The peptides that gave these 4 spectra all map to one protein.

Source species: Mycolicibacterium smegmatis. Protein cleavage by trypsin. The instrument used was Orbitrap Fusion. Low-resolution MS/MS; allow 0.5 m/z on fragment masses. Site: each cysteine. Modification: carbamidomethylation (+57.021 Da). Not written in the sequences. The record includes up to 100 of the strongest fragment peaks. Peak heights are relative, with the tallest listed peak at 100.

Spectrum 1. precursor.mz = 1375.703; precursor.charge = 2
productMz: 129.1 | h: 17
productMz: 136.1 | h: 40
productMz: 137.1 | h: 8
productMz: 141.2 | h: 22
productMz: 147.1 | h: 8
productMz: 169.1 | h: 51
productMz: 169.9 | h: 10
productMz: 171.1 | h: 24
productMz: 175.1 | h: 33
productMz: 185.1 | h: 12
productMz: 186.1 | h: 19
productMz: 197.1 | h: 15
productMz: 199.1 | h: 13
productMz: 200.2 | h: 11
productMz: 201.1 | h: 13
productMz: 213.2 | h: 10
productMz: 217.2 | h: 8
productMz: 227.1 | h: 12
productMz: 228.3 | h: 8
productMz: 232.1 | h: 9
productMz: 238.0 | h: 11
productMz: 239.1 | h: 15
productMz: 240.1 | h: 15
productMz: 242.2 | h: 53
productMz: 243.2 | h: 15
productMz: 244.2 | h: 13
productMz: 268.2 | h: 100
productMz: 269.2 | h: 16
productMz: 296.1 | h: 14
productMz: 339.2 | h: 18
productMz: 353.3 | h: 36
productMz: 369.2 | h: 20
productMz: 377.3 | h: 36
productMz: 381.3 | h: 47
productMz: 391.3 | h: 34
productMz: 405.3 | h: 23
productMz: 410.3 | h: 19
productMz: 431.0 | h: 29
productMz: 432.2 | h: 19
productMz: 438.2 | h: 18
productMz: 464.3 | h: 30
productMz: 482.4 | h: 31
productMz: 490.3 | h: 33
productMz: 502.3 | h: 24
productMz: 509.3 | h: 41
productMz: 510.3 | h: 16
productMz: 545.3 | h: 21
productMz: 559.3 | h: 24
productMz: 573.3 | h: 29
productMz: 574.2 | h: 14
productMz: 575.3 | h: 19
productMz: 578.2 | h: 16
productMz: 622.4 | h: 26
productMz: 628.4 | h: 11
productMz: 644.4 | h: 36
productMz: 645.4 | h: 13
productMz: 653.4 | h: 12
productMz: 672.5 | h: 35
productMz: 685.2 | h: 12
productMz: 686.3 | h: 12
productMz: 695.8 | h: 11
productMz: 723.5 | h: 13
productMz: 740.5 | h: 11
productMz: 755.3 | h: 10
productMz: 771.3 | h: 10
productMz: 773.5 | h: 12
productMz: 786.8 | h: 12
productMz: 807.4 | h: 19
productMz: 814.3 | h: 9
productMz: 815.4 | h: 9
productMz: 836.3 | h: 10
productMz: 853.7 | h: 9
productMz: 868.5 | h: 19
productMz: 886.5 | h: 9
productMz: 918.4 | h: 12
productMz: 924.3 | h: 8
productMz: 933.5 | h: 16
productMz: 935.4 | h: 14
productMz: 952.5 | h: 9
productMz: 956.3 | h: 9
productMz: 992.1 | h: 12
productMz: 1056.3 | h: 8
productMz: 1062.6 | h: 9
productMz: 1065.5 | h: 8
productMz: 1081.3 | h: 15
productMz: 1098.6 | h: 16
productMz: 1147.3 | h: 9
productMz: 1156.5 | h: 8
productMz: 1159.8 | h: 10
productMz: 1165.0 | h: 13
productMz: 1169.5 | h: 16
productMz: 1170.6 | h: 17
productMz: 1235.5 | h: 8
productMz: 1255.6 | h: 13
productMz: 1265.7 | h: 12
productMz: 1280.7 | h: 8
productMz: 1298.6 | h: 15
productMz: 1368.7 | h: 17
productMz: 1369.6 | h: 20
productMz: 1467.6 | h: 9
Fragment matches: y1 +R 175.1, y3 +SE 391.3, y4 +V 490.3, y7 +STE 807.4, y8 +Q 935.4, y9 +Y 1098.6, y10 +A 1169.5, y12 +AQ 1368.7, y13 +V 1467.6, b2 +LG 171.1, b3 +A 242.2, b4 +Y 405.3, b5 +P 502.3, b6 +A 573.3, b7 +V 672.5, b9 +LT 886.5, b9-H2O 868.5, b13-H2O 1265.7, a4 377.3, a7 644.4, a12 1156.5, Y immonium 136.1, b6+i 574.2
Plausible peptides:
1) LGAYPAVLTPNSVVAQAYQSTEVSER (almost certain)

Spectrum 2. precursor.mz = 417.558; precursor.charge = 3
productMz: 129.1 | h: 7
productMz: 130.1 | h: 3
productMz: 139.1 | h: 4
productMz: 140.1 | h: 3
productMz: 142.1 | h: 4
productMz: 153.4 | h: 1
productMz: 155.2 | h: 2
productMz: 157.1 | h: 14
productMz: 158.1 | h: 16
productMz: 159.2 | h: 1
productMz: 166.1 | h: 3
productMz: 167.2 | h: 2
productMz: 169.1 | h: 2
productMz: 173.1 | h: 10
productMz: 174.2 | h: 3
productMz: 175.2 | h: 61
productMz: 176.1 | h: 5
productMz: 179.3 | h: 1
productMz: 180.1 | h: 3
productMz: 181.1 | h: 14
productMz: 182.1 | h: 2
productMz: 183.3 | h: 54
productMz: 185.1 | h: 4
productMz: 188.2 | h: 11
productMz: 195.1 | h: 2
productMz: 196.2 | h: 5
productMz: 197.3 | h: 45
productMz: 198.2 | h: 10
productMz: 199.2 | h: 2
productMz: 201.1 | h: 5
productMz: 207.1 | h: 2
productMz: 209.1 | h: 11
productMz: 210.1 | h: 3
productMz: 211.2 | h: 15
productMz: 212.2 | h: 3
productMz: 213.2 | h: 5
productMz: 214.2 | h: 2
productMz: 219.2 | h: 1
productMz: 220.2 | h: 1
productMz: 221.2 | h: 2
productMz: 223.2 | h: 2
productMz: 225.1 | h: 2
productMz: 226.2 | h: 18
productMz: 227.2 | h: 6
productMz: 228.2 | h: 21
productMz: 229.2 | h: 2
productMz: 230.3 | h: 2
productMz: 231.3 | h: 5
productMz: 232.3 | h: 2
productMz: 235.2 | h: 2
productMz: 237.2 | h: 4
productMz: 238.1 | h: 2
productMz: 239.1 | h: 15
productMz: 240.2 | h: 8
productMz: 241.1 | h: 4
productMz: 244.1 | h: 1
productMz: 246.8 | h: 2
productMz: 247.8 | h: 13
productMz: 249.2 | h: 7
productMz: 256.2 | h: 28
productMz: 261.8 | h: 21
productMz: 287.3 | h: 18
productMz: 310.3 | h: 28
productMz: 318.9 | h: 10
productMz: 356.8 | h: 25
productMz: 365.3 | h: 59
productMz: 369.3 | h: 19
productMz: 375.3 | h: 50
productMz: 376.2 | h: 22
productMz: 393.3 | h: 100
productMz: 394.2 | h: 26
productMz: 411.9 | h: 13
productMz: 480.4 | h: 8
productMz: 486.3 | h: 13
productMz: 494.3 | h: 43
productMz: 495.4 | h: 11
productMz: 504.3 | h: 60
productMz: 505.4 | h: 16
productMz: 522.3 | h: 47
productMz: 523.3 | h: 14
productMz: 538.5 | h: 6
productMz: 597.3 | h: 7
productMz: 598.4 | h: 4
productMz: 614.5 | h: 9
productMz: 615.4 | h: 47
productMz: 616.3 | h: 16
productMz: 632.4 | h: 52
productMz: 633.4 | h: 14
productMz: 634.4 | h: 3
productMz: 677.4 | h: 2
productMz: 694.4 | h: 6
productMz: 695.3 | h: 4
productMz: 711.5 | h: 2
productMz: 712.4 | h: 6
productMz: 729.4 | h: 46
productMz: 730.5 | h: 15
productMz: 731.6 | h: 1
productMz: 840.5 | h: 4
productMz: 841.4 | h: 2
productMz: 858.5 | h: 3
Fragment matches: y1 +R 175.2, y3 +TV 375.3, y4 +E 504.3, y5 +Q 632.4, y6 +P 729.4, b2 +RV 256.2, b3 +H 393.3, b3^2 197.3, b4 +E 522.3, b4^2 261.8, b5^2 +P 310.3, y1-H2O 157.1, y1-NH3 158.1, y4-H2O 486.3, y6-H2O 711.5, b8-H2O^2 480.4, a2 228.2, a4 494.3, y3^2 or b3-H2O^2 188.2, y6^2 or a3 365.3, prec-H2O^3 411.9, b3+i 394.2, y4+i 505.4, b4+i 523.3, y5+i 633.4, y6+i 730.5
Plausible peptides:
1) RVHEPQETVR (almost certain)

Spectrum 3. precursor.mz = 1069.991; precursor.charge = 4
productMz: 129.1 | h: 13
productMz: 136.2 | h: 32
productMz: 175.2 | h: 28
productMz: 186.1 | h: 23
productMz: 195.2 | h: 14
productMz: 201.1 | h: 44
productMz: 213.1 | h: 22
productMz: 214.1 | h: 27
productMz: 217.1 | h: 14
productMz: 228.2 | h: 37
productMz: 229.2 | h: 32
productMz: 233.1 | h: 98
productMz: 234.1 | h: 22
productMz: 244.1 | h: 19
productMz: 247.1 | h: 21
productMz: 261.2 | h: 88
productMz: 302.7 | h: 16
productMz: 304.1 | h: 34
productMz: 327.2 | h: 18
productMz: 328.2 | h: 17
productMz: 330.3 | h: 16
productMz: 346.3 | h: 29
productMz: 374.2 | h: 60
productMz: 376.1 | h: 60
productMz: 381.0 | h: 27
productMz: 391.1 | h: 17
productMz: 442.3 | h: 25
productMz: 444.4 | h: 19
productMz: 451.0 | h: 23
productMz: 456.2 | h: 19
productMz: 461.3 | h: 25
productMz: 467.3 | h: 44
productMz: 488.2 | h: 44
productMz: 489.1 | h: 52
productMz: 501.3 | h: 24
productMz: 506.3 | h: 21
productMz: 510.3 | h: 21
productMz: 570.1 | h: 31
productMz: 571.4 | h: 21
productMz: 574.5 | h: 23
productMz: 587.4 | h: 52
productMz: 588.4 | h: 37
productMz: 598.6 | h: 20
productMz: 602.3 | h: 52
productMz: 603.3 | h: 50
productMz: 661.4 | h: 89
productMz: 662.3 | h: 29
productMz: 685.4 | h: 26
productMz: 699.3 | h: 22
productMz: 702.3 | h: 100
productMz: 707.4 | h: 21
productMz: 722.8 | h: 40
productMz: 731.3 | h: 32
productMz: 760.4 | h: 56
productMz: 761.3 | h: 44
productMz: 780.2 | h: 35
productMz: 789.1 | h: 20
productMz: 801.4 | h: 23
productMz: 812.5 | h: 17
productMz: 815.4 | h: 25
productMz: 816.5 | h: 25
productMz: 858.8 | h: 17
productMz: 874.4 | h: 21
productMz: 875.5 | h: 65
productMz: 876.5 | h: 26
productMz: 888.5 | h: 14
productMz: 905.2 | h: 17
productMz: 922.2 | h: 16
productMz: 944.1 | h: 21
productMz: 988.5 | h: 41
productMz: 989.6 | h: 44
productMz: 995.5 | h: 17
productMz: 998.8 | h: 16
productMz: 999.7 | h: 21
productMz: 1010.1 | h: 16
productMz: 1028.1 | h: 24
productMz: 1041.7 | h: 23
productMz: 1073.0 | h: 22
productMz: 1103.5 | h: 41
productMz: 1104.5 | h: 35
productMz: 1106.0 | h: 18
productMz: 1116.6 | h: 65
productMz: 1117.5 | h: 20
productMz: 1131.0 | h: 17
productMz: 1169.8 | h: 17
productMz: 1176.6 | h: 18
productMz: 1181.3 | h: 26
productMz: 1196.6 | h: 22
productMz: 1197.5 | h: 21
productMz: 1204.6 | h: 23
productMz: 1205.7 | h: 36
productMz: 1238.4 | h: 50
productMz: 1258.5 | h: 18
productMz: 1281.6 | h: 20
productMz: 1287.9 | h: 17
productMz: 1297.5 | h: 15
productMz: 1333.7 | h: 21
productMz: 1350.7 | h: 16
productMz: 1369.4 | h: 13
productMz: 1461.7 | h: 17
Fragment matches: y1 +R 175.2, y2 +E 304.1, y3 +Y 467.3, y4^2 +H 302.7, y5 +G 661.4, y6 +V 760.4, y6^2 381.0, y7 +D 875.5, y8 +L 988.5, y9 +D 1103.5, y10 +T 1204.6, y11 +E 1333.7, y13 +GA 1461.7, y13^2 731.3, y14^2 +D 789.1, y21^2 1169.8, y21^3 780.2, y22^2 +H 1238.4, y30^3 1116.6, b4 489.1, b5 +L 602.3, b7 +NV 815.4, b6-NH3 699.3, a2 201.1, a4 461.3, Y immonium 136.2, y5+i 662.3, y7+i 876.5, y9+i 1104.5
Plausible peptides:
1) LDPYLNVDPGTMNPFQHGEVFVTEDGAETDLDVGHYER (almost certain)

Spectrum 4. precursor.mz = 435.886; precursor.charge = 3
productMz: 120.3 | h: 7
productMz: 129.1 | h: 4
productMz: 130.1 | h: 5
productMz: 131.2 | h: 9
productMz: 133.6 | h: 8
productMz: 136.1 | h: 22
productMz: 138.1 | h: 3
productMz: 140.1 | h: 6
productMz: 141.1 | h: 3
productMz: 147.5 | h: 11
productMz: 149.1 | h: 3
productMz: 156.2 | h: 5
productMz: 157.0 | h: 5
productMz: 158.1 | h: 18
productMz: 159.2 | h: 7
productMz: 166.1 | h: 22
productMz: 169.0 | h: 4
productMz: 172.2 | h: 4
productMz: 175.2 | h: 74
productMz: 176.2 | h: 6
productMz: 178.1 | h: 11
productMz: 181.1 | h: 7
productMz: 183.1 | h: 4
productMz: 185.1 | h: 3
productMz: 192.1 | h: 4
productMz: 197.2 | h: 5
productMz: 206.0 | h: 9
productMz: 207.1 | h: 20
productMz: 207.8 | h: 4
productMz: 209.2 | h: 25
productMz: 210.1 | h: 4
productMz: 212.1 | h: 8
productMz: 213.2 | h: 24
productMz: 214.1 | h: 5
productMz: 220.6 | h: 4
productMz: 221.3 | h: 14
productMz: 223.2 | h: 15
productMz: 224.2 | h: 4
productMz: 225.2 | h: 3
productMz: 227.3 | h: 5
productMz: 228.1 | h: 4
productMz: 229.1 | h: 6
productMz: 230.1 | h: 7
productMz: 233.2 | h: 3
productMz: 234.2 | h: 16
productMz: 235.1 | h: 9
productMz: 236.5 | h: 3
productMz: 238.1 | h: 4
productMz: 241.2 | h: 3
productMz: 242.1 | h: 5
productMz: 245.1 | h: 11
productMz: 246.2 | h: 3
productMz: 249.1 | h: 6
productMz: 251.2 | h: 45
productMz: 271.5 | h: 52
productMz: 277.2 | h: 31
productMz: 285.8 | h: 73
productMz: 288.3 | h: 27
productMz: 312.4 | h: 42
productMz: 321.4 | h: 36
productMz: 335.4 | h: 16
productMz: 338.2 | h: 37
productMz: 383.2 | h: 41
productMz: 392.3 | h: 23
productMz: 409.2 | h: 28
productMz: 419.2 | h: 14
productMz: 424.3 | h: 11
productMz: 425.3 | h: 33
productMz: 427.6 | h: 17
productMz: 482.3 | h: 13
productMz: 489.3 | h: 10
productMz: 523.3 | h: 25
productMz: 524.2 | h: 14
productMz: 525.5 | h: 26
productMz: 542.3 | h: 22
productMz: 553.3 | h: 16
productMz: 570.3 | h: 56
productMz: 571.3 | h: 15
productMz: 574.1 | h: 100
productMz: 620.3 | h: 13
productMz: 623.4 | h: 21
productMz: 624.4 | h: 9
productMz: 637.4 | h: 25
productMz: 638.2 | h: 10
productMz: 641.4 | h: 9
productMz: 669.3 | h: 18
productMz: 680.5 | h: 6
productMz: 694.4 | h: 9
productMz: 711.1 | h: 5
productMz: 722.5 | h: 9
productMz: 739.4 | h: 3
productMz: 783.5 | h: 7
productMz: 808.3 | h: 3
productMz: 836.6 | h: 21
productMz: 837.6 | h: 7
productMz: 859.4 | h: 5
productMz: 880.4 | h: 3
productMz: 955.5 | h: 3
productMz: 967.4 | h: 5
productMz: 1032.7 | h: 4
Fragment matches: y1 +R 175.2, y2 +Y 338.2, y3 +A 409.2, y4 +N 523.3, y5 +N 637.4, b2^2 +HR 147.5, b3^2 +F 221.3, b4 +E 570.3, b4^2 285.8, b5 +V 669.3, b5^2 335.4, b6 +N 783.5, y1-NH3 158.1, y5-NH3 620.3, b2-NH3 277.2, b7-NH3 880.4, a4 542.3, b6^2 or y3-NH3 392.3, b3-NH3 or y7-H2O^2 424.3, Y immonium 136.1, b4+i 571.3, y5+i 638.2
Plausible peptides:
1) HRFEVNNAYR (almost certain)

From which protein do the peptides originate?
CTP synthase (pyrG, A0QYQ7).

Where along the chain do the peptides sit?
LDPYLNVDPGTMNPFQHGEVFVTEDGAETDLDVGHYER (50-87), RVHEPQETVR (297-306), LGAYPAVLTPNSVVAQAYQSTEVSER (451-476), HRFEVNNAYR (479-488).

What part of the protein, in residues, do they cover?
14%, that is 84 of 590 residues.